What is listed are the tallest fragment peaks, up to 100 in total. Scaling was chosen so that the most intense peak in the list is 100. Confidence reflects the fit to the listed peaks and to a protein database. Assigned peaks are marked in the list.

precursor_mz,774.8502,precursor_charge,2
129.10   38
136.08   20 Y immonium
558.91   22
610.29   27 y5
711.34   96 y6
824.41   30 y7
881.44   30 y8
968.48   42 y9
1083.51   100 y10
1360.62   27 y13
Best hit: TSGGYDSGITSSFNR
Confidence in the match: 99%
Modified residues: none
Elemental formula: C64H97N19O26
Monoisotopic mass: 1547.6852 Da
Cleavages seen: 7 of 14
Residues the ladder does not order: T1-S2, G3-Y5, S11-R15

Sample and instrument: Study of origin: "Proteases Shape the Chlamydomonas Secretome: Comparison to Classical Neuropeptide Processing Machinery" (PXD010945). The sample was taken from Chlamydomonas reinhardtii. The sample: material: soluble secretome of mating gametes; extract: SDS-PAGE gel slice, tryptic digest. Proteins were cut into peptides with trypsin. Instrument of acquisition: Orbitrap Fusion.